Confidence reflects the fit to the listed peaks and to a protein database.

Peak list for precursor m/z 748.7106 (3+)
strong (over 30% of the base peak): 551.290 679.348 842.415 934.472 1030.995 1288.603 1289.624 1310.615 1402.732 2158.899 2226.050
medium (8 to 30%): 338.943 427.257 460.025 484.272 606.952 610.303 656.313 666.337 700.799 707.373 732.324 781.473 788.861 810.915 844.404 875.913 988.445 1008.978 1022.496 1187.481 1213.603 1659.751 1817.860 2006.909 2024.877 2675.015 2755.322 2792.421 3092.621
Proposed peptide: ALLELQLEPEELYQTFQR, carrying an aluminium ion in place of three protons (+23.958 Da) at an undetermined site
Posterior probability: 90%
Source protein: Elongation factor 2 (EEF2, P13639); Location: 163-180; Organism: Homo sapiens
Peak labels: 551.290 is y4; 679.348 is y5; 842.415 is y6; 1213.603 is y9; 1310.615 is y10; 732.324 is y11++; 788.861 is y12++; 1817.860 is y14; 427.257 is b4; 781.473 is b7; 934.472 is b8; 1289.624 is b11; 1402.732 is b12; 484.272 is LELQ internal

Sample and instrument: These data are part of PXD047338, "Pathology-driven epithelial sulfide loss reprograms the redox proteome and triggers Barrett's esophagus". The sample material stems from Homo sapiens. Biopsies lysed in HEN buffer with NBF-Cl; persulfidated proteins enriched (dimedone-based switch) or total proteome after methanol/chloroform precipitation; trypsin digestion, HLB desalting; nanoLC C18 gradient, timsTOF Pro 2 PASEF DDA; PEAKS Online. Conditions of this sample: material: esophageal biopsy. Digest: trypsin. The peptides were measured on timsTOF Pro 2.